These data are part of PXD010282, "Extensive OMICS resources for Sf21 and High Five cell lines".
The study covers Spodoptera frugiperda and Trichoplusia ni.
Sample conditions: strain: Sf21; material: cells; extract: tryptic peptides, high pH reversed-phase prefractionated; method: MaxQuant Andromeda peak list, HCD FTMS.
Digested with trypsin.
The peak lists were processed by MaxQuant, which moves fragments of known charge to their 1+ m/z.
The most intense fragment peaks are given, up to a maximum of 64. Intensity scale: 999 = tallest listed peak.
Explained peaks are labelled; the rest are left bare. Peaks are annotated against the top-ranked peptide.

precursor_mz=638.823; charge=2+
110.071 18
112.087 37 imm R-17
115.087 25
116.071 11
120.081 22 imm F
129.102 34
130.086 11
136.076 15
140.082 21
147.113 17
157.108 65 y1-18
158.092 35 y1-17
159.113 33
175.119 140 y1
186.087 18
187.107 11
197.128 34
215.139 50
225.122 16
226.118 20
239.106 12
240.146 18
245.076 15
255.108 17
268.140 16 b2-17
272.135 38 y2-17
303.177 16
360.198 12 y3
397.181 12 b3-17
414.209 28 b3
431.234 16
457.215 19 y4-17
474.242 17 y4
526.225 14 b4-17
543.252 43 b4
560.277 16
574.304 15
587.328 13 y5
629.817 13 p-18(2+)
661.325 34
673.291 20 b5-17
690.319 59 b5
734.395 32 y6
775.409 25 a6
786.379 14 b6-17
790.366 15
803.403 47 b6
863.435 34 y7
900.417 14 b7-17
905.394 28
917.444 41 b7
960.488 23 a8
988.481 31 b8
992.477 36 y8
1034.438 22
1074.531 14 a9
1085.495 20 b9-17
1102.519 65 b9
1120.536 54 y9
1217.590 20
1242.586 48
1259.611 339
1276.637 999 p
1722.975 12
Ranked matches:
1. RQEEFINANR 99%
PTMs: none; Formula: C53H85N19O18; Theoretical neutral mass: 1275.6320 Da; Matched intensity: 68%; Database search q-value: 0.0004; Neutral mass: 1275.631 Da